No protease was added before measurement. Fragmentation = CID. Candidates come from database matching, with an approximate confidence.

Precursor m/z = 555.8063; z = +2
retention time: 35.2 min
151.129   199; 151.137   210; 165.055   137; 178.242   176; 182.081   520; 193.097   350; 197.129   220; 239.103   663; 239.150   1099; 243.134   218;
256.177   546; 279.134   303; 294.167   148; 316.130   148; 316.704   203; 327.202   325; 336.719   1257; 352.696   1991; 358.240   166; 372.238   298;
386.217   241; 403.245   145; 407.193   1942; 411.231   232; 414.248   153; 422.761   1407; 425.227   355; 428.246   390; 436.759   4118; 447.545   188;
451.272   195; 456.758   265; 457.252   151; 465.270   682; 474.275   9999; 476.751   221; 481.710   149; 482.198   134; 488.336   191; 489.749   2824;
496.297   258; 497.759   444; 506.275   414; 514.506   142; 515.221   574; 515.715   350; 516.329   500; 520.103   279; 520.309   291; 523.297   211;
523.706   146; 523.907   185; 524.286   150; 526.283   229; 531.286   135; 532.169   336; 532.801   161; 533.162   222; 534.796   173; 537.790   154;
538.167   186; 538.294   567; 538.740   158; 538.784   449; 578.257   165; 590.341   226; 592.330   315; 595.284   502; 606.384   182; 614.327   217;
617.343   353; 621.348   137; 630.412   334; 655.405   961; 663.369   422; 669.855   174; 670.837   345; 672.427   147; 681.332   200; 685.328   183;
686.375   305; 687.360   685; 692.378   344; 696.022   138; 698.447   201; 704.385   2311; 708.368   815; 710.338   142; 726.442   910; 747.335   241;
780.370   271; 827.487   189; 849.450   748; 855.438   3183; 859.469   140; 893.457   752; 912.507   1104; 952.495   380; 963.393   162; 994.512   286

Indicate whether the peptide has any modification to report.
No.

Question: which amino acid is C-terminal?
Tyrosine, Y.

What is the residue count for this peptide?
9 residues in total.

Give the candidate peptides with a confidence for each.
{"VRFLRAEGY": 0.99}

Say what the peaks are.
182.08 [y1], 239.10 [y2], 239.15 [b2-NH3], 256.18 [b2], 336.72 [b5^2], 372.24 [b6^2], 386.22 [b3-NH3], 403.25 [b3], 428.25 [b7-NH3^2], 436.76 [b7^2], 456.76 [b8-NH3^2], 465.27 [b8^2], 488.34 [a4], 497.76 [y8-NH3^2], 506.28 [y8^2], 516.33 [b4], 578.26 [y5-NH3], 595.28 [y5], 655.41 [b5-NH3], 672.43 [b5], 708.37 [y6], 726.44 [b6-NH3], 855.44 [y7], 912.51 [b8-NH3], 994.51 [y8-NH3]

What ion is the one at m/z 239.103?
The annotation at m/z 239.103 is y2, which stands for the last 2 residues (GY), charge 1+.

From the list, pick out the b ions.
b2, b3, b4, b5, b6, b7 and b8.

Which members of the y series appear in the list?
y1, y2, y5, y6, y7 and y8.

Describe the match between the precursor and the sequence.
Calculated m/z: 555.8064; error: -0.1 ppm.